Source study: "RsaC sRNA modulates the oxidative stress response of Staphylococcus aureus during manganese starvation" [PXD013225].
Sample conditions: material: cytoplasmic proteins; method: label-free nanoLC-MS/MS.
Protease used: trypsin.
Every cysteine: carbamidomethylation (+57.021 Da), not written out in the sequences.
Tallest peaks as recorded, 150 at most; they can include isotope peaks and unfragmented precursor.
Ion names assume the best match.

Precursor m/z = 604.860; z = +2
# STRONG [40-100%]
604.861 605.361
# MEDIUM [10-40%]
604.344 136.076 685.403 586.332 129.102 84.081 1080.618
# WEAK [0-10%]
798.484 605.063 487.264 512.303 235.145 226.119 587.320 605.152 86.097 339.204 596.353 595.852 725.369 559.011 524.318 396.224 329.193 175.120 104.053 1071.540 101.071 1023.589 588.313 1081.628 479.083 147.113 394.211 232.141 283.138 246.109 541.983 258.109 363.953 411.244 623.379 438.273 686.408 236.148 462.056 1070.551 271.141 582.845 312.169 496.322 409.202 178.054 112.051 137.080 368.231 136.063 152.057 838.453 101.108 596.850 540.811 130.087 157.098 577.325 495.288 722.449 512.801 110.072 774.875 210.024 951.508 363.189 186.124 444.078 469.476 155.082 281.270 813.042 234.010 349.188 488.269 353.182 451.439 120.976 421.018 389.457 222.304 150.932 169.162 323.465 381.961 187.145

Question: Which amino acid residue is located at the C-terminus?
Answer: R (arginine).

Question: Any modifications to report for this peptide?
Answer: No reportable modification.

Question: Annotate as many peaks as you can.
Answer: 84.081 is imm. K-NH3 | 86.097 is imm. L/I | 101.071 is imm. Q | 101.108 is a1 | 175.120 is y1 | 186.124 is b2 | 232.141 is y2 | 312.169 is y3-NH3 | 329.193 is y3 | 339.204 is internal PQI | 394.211 is b4-NH3 | 396.224 is internal GPQI | 438.273 is internal PQIV | 487.264 is y5 | 488.269 is y5 isotope | 496.322 is a5 | 512.303 is y10 2+ | 512.801 is y10 2+ isotope | 524.318 is b5 | 540.811 is y11 2+ | 586.332 is y6 | 595.852 is precursor-H2O 2+ | 596.353 is precursor-NH3 2+ | 596.850 is precursor-NH3 2+ isotope | 604.861 is precursor 2+ | 605.361 is precursor 2+ isotope | 623.379 is b6 | 685.403 is y7 | 686.408 is y7 isotope | 722.449 is b7 | 798.484 is y8 | 1023.589 is y10 | 1080.618 is y11 | 1081.628 is y11 isotope

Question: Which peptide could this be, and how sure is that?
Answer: KGPQIVVGTPGR (confident)

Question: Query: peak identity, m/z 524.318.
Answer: The peak at m/z 524.318 belongs to b5, i.e. the first 5 residues (KGPQI), charge 1+.